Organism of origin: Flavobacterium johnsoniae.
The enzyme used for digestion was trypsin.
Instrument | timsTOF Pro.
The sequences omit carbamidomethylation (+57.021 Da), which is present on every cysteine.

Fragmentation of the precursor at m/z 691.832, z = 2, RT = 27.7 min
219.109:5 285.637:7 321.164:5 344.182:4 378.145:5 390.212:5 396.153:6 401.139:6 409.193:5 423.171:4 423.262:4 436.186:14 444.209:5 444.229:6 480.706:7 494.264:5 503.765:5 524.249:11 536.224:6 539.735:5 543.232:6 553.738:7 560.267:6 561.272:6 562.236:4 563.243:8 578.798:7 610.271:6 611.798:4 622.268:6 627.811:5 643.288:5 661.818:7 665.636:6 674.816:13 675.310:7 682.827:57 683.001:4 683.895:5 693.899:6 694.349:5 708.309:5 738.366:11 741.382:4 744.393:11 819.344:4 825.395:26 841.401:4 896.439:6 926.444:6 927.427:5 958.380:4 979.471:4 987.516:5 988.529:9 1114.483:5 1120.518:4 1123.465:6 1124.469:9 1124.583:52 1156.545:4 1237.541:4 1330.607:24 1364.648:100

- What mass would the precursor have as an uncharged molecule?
  In daltons, 1381.649, from (m/z − 1.00728) × 2.

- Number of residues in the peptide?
  Residue count: 11.

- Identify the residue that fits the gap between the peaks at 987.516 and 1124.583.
  Observed difference: 137.067. Matching residue: histidine (H). Residue mass: 137.059.

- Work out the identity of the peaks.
  423.262: y3; 744.393: y6; 987.516: y8; 494.264: y8^2+; 1124.583: y9; 396.153: b3; 524.249: b4; 480.706: b8^2+; 1123.465: b9; 562.236: b9^2+; 841.401: y7-H2O; 378.145: b3-H2O; 610.271: b10-NH3^2+; 682.827: p-H2O^2+

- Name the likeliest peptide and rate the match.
  EEHKDFSSYIK (secure)

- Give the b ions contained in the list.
  b3, b4, b8 and b9.

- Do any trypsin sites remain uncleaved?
  1; cleavage was missed after K4.

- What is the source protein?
  UDP-glucuronate decarboxylase (BKM63_06190, A0A1J7CLP9), residues 317 to 327.